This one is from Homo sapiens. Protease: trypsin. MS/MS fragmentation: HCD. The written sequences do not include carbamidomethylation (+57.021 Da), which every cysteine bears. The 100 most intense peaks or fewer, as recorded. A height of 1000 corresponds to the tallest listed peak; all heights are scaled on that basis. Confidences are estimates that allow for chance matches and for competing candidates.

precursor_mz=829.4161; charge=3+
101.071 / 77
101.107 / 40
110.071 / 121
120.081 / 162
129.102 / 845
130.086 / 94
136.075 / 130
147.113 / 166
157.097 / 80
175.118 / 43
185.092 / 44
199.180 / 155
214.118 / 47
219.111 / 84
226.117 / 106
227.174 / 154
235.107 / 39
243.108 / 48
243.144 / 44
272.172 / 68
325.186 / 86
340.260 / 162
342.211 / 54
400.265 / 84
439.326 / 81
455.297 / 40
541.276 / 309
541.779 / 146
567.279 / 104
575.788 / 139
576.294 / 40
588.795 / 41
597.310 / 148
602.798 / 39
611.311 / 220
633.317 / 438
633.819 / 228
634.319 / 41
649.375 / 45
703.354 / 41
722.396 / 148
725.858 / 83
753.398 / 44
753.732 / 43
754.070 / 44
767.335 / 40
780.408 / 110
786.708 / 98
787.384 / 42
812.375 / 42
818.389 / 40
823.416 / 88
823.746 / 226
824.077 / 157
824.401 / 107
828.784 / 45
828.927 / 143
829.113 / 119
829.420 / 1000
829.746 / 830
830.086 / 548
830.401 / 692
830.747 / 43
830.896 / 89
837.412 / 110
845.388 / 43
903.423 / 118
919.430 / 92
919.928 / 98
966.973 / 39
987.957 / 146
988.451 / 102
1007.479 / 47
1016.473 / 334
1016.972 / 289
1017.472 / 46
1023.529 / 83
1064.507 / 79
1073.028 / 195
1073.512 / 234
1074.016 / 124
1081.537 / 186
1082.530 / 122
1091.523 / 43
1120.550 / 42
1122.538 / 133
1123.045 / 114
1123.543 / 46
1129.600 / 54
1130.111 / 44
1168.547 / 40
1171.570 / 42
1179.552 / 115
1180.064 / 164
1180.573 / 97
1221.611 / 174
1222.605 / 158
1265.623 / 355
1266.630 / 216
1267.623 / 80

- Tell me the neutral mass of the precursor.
  Subtract 1.00728 from the m/z and multiply the result by 3: 2485.226 Da.

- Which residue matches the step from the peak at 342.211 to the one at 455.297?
  Gap: 113.086 | Match: leucine or isoleucine (L/I) | Residue mass: 113.084

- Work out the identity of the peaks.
  imm. Q 101.071
a1 101.107
imm. H 110.071
imm. F 120.081
y1-H2O 129.102
y1-NH3 130.086
y1 147.113
int. PS-CO 157.097
int. PS 185.092
int. NV 214.118
b2-NH3 226.117
int. QGG 243.108
b2 243.144
b3-NH3 325.186
b3 342.211
b4 455.297
y9(2+) 541.276
y9(2+) iso1 541.779
b11-NH3(2+) 567.279
b11(2+) 575.788
b11(2+) iso1 576.294
b12-NH3(2+) 602.798
b12(2+) 611.311
y11(2+) 633.317
y11(2+) iso1 633.819
y11(2+) iso2 634.319
b6 649.375
b14(2+) 703.354
y6 722.396
y14(2+) 725.858
b7 780.408
p-H2O(3+) 823.416
p-NH3(3+) 823.746
p-NH3(3+) iso1 824.077
y7 837.412
y16-NH3(2+) 845.388
y17(2+) 919.430
y17(2+) iso1 919.928
y18(2+) 987.957
y18(2+) iso1 988.451
y19-H2O(2+) 1007.479
y19(2+) 1016.473
y19(2+) iso1 1016.972
y19(2+) iso2 1017.472
y9-NH3 1064.507
y20(2+) 1073.028
y9 1081.537
b20(2+) 1091.523
y21(2+) 1122.538
y21(2+) iso1 1123.045
y21(2+) iso2 1123.543
y10 1168.547
y22(2+) 1179.552
b12 1221.611
b12 iso1 1222.605
y11 1265.623
y11 iso1 1266.630
y11 iso2 1267.623

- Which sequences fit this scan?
  - KNVLGHMQQGGAPSPFDRNFGTK (confidence 99%)